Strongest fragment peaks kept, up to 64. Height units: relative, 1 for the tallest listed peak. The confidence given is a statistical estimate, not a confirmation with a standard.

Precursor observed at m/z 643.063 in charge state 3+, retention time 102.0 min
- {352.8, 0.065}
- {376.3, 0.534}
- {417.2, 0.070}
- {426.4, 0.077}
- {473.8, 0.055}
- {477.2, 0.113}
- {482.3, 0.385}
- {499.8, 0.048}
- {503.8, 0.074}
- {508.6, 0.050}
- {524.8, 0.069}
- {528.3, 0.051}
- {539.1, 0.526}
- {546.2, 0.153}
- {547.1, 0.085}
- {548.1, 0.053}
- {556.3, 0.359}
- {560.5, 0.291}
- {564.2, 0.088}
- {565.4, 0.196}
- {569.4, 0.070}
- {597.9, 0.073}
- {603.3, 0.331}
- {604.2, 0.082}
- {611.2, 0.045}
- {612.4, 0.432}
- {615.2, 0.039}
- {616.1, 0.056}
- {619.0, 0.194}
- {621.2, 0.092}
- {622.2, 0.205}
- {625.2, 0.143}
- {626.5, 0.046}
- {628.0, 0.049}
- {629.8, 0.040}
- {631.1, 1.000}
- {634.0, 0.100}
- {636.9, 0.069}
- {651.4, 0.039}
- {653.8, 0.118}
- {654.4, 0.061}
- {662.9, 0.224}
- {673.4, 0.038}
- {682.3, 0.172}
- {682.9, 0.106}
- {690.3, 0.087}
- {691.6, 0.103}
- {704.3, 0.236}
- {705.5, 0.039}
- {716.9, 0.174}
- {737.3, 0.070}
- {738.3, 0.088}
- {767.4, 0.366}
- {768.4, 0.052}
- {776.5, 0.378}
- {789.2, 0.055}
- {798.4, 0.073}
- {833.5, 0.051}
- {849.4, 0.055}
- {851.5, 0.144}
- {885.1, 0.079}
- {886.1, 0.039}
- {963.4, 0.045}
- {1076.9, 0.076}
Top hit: [+229.1629]-VHLVGIDIFTGK[+42.0106]K[+229.1629] - 99%
Molecular formula: C85[13C]8H153N19[15N]2O22
Monoisotopic mass: 1926.1708 Da
Explained intensity: 48%
Bond coverage: 7 of 12
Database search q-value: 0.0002
Observed mass: 1926.167 Da
Residues whose order the peaks leave open: V1-V4, G5-D7
Ions assigned: y1 (376.3) | b7 2+ (482.3) | y2-H2O (528.3) | b8 2+ (539.1) | y2 (546.2) | y3 (603.3) | y3 M+1 (604.2) | b9 2+ (612.4) | y9 2+ (625.2) | b10-H2O 2+ (653.8) | b10 2+ (662.9) | b11-H2O 2+ (682.3) | b11 2+ (691.6) | y4 (704.3) | y4 M+1 (705.5) | b12-H2O 2+ (767.4) | b12 2+ (776.5) | y5-H2O (833.5) | y5 (851.5) | b7 (963.4)

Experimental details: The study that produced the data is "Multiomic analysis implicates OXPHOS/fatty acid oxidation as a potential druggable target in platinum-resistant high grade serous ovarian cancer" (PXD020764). Material from Homo sapiens was analysed. Conditions of this sample: material: cells; health: high grade serous ovarian cancer; extract: acetyl-lysine peptide enrichment (acetylome); multiplexed conditions: cell line pairs (platinum-sensitive and resistant), carboplatin 8 h, 24 h or vehicle, plus bridge channel. Enzymatic digestion was performed using trypsin. Spectra were recorded on Orbitrap Fusion using CID fragmentation. Low-resolution MS/MS; allow 0.5 m/z on fragment masses.